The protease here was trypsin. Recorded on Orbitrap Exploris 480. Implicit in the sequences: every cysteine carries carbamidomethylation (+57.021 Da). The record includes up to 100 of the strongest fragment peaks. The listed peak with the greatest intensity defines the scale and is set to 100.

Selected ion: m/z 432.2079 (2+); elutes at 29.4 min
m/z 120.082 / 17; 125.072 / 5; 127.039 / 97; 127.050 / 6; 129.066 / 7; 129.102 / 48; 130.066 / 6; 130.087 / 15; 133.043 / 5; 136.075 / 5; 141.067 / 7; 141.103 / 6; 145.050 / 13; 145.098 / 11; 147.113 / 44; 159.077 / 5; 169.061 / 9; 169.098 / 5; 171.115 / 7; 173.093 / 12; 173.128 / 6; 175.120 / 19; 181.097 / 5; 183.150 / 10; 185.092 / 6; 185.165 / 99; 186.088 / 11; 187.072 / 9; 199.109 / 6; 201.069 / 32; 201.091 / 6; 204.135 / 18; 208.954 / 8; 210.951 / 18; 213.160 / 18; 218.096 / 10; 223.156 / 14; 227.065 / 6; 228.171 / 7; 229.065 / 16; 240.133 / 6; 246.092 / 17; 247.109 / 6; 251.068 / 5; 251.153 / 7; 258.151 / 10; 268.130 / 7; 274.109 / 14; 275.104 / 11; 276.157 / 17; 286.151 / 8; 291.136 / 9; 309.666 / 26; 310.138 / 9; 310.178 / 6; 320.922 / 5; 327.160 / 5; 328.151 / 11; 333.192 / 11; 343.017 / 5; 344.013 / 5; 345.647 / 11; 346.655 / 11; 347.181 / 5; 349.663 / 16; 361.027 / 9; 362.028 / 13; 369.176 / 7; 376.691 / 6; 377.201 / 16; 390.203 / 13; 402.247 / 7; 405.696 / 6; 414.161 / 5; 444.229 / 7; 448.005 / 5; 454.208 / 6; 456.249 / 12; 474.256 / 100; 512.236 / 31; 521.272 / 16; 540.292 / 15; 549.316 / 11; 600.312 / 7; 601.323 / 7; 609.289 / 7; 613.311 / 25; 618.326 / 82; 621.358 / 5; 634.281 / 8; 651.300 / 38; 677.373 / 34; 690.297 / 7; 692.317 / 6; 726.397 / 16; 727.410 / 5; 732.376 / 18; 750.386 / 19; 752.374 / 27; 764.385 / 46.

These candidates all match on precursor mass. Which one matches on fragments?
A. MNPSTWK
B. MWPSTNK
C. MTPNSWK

A - MNPSTWK. b and y ions with a match: 7 for A, 2 for B and 3 for C.

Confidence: 0.98
Identified fragments: 129.102 = y1-H2O; 130.087 = y1-NH3; 147.113 = y1; 218.096 = a2; 229.065 = b2-NH3; 246.092 = b2; 309.666 = y5²⁺; 333.192 = y2; 521.272 = y4; 600.312 = y5-H2O; 618.326 = y5; 732.376 = y6